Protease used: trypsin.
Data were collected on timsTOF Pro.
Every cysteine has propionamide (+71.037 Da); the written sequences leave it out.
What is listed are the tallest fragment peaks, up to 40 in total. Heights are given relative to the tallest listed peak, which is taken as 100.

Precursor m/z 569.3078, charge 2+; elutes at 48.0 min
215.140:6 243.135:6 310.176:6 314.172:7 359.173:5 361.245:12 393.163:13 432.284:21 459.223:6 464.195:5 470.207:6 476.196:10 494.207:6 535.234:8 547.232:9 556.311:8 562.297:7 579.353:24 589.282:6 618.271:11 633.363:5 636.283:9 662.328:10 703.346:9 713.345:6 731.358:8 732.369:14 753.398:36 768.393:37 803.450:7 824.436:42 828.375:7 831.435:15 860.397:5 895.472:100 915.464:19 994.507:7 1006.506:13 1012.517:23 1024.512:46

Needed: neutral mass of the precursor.
Computed: 1136.601 Da. Method: (m/z − 1.00728) × 2.

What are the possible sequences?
{"IEAACFATIK": "secure, 99%"}

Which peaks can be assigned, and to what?
a2 215.140, b2 243.135, b3 314.172, y3 361.245, internal ACF 393.163, y4 432.284, internal AACF 464.195, internal CFAT 494.207, y5 579.353, y6 753.398, y7 824.436, b8-H2O 860.397, y8 895.472, y9-H2O 1006.506, y9 1024.512

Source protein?
Isocitrate dehydrogenase [NAD] subunit alpha, mitochondrial (IDH3A, P50213), residues 327 to 336.

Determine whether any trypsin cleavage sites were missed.
None were missed.

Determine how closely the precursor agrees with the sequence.
The calculated value is m/z 569.3023, and the resulting error is +9.7 ppm.